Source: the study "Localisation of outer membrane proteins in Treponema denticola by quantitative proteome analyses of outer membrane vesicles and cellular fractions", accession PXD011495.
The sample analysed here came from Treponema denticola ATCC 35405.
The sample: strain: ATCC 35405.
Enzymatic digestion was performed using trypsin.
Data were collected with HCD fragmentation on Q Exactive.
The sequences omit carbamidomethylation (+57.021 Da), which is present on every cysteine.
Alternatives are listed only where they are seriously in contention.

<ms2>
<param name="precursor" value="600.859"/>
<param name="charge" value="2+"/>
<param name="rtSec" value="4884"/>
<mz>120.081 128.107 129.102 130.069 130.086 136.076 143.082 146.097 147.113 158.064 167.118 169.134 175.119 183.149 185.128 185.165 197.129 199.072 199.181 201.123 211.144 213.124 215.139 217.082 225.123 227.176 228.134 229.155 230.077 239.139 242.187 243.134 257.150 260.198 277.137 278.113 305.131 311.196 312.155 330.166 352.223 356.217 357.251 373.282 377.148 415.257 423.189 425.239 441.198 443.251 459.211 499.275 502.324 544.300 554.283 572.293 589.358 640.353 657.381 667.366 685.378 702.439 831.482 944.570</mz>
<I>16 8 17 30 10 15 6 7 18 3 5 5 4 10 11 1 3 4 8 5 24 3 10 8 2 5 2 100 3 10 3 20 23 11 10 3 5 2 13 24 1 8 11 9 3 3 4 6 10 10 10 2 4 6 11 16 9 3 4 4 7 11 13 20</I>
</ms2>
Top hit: [Acetyl]-TILELSELIK, probability 75%
Observed mass: 1199.703 Da
Labelled peaks: 129.10 = y1-H2O; 130.09 = y1-NH3; 147.11 = y1; 229.16 = a2; 239.14 = b2-H2O; 242.19 = y2-H2O; 257.15 = b2; 260.20 = y2; 312.16 = internal-ELS-H2O; 330.17 = internal-ELS; 352.22 = b3-H2O; 356.22 = internal-ILE; 373.28 = y3; 443.25 = internal-LELS; 459.21 = internal-ELSE; 499.28 = b4; 502.32 = y4; 589.36 = y5; 702.44 = y6; 831.48 = y7; 944.57 = y8